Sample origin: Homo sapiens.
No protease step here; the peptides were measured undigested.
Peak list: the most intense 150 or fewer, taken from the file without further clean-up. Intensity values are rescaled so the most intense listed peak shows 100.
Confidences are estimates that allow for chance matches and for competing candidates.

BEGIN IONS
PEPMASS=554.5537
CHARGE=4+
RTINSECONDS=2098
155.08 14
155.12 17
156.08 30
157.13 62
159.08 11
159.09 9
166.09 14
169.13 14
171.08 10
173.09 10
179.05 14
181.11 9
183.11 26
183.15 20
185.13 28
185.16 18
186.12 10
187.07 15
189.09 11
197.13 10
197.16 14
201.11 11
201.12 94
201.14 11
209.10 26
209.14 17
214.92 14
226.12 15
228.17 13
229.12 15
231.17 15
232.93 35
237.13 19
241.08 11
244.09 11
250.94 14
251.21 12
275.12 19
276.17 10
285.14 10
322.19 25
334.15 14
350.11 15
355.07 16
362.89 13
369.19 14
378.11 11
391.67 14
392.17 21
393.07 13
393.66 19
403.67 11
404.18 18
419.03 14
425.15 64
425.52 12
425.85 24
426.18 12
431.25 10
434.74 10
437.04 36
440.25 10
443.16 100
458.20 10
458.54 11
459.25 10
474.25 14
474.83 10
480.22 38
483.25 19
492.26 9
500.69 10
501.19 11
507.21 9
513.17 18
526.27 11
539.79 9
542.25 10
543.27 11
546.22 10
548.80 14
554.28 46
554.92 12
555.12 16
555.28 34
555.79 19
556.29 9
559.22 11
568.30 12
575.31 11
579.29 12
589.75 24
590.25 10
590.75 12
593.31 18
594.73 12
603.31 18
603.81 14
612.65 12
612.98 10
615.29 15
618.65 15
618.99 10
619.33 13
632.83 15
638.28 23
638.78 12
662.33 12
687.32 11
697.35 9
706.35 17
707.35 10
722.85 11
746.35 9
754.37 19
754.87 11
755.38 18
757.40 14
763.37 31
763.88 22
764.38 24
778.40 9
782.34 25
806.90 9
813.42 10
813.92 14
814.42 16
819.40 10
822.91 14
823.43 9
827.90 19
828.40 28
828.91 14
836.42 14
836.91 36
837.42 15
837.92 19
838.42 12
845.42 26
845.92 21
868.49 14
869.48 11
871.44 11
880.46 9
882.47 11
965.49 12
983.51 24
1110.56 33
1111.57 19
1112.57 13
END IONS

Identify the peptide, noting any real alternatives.
1. EVAHRFKDLGEENFKALVL (almost certain, 99%)

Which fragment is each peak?
201.12 -> a(2) | 836.91 -> b(14)^2 | 763.37 -> b(13)^2 | 828.40 -> b(14)-NH3^2 | 983.51 -> b(8) | 764.38 -> b(13)^2 2nd isotope | 763.88 -> b(13)^2 isotope | 827.90 -> b(14)-H2O^2 | 483.25 -> b(8)-H2O^2 | 754.37 -> b(13)-H2O^2 | 593.31 -> b(5) | 755.38 -> b(13)-H2O^2 2nd isotope | 706.35 -> b(12)^2 | 229.12 -> b(2) | 231.17 -> y(2) | 632.83 -> b(11)-H2O^2 | 828.91 -> b(14)-NH3^2 isotope | 548.80 -> b(9)^2 | 868.49 -> b(7) | 568.30 -> b(10)-H2O^2 | 965.49 -> b(8)-H2O | 754.87 -> b(13)-H2O^2 isotope | 575.31 -> b(5)-H2O | 434.74 -> b(7)^2 | 539.79 -> b(9)-H2O^2 | 492.26 -> b(8)^2 | 697.35 -> b(12)-H2O^2

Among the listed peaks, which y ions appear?
y2.

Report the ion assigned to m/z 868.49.
The signal at m/z 868.49 corresponds to b(7), namely the first 7 residues (EVAHRFK), charge 1+.

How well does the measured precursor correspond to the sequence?
Against the calculated m/z of 554.5522, the error is +2.7 ppm.

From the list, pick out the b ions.
b2, b5, b7, b8, b9, b12, b13 and b14.